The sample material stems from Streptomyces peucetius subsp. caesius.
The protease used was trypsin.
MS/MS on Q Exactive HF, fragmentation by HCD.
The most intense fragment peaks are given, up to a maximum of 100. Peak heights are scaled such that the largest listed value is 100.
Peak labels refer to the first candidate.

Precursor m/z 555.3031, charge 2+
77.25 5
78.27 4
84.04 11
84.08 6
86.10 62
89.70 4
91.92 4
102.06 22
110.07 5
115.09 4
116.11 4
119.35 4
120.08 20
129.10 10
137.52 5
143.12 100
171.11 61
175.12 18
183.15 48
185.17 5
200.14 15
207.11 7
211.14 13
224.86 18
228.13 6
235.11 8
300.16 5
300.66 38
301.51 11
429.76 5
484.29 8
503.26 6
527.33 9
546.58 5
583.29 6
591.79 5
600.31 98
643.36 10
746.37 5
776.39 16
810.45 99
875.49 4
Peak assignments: 175.12: y1 +R, 503.26: y4 +QAE, 600.31: y5 +P, 300.66: y5++, 810.45: y7 +PI, 171.11: b2 +GL, 300.16: b3 +E, 583.29: y5-NH3, 143.12: a2, 183.15: int. PI-CO, 211.14: int. PI, 84.04: immonium E-H2O, 86.10: immonium L/I, 102.06: immonium E
Best hit: GLEPIPQAER 99%
Mass error: +3.6 ppm
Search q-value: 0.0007
Observed mass: 1108.592 Da
Residues whose order the peaks leave open: G1-L2, P4-I5, Q7-E9